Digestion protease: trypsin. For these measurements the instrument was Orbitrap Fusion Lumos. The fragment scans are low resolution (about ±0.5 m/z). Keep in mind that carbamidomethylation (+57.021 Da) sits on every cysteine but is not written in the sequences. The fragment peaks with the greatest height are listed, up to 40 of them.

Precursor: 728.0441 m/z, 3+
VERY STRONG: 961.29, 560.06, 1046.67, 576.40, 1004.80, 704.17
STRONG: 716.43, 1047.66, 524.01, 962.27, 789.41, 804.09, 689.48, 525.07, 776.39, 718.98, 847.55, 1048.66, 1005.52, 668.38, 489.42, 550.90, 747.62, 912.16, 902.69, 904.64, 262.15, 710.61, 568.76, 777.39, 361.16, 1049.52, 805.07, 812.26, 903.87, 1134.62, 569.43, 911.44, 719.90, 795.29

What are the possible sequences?
KVFQEIFGVDDQSLSQVSR (prob. 99%)

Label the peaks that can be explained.
y2: 262.15
y3: 361.16
y4: 489.42
y5: 576.40
y6: 689.48
y10: 1134.62
b12++: 704.17
b13++: 747.62
b14++: 804.09
b15++: 847.55
b16++: 911.44
b17++: 961.29
b18++: 1004.80
y13-H2O++: 710.61
b16-H2O++: 902.69
y7 or y14++: 776.39
y8 or y16++: 904.64

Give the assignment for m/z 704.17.
m/z: 704.17 | Ion: b12++ | Description: the first 12 residues (KVFQEIFGVDDQ), charge 2+

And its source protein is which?
Ac2-233 (Igtp, Q7TPJ1), residues 1355 to 1373 (shared; other genes: 1).